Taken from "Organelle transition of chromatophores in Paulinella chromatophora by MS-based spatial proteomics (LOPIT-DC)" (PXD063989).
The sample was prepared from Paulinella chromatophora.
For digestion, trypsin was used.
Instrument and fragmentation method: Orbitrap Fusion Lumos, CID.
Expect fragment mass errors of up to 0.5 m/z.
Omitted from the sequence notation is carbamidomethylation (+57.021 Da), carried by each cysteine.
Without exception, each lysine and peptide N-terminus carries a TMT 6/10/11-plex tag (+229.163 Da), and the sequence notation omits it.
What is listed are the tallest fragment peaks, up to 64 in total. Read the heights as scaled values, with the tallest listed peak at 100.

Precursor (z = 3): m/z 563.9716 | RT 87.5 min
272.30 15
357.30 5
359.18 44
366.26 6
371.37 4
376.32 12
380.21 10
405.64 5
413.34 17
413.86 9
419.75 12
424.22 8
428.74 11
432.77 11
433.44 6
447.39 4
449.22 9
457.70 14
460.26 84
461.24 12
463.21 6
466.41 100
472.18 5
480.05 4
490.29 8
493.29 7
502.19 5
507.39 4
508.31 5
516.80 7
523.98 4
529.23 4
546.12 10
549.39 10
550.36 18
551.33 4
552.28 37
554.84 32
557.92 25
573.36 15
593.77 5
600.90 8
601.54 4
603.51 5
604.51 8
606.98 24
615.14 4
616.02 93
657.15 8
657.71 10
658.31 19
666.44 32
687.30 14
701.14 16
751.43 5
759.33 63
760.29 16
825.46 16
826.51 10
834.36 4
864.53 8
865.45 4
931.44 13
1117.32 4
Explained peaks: 460.26: y4, 573.36: y5 +I, 687.30: y6 +N, 834.36: y7 +F, 931.44: y8 +P, 466.41: y8^2, 516.80: y9^2 +T, 472.18: b2 +EI, 529.23: b3 +G, 658.31: b4 +E, 759.33: b5 +T, 380.21: b5^2, 428.74: b6^2 +P, 502.19: b7^2 +F, 616.02: b9^2 +NI, 600.90: y11-H2O^2, 419.75: b6-H2O^2, 493.29: b7-H2O^2, 550.36: b8-H2O^2, 606.98: b9-H2O^2, 359.18: y3 or b1, 666.44: y12^2 or b10^2, 557.92: precursor-H2O^3, 461.24: y4 13C, 760.29: b5 13C
Best match: EIGETPFNITSPR, 99%
PTMs: only the fixed ones
Formula: C72[13C]4H121N18[15N]O24
Mass error: -0.4 ppm
Share of listed intensity explained: 65%
Bonds covered: 8 of 12
From protein: Phycobilisome rod-core linker polypeptide cpcG (L-RC 28.5) (cpcG, B1X560)
Stretches of unproven order: E1-I2, T10-R13